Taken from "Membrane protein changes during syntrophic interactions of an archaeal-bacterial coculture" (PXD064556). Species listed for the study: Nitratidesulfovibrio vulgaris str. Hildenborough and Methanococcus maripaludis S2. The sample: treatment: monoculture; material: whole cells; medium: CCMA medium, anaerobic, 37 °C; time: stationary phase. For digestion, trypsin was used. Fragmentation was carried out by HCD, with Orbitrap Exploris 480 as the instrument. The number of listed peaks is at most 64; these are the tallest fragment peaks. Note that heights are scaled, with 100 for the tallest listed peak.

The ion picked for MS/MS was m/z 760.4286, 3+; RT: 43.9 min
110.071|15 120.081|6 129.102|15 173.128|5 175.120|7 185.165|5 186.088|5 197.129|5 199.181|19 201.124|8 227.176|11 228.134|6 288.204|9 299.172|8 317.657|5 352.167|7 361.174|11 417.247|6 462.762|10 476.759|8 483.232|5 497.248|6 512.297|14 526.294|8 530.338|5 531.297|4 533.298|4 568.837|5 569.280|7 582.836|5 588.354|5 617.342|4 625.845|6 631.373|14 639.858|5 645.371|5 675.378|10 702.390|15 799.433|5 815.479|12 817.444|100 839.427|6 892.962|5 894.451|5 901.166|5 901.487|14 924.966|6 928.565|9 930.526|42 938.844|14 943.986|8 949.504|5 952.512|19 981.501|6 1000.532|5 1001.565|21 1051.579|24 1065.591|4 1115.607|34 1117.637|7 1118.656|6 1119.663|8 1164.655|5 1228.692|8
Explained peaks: 175.12 y1 +R | 288.20 y2 +L | 417.25 y3 +E | 631.37 y5 +TL | 817.44 y7 +GE | 930.53 y8 +I | 1001.57 y9 +A | 1115.61 y10 +N | 1228.69 y11 +I | 197.13 b2 +VP | 839.43 b8 | 952.51 b9 +I | 476.76 b9^2 | 1051.58 b10 +V | 526.29 b10^2 | 1164.66 b11 +I | 582.84 b11^2 | 639.86 b12^2 +N | 675.38 b13^2 +A | 799.43 y7-H2O | 186.09 int NA | 228.13 int IN | 299.17 int INA
Likeliest peptide: VPGINKDDIVINAIGETLELR, 0.99
Mass error: +4.7 ppm; Intensity explained: 53%; Backbone bonds with an ion: 12 of 20; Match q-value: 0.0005; Precursor neutral mass: 2278.264 Da; Cleavage: one end was not made by the enzyme; Order not shown by the fragments: V1-P2, G3-D8, G15-E16, T17-L18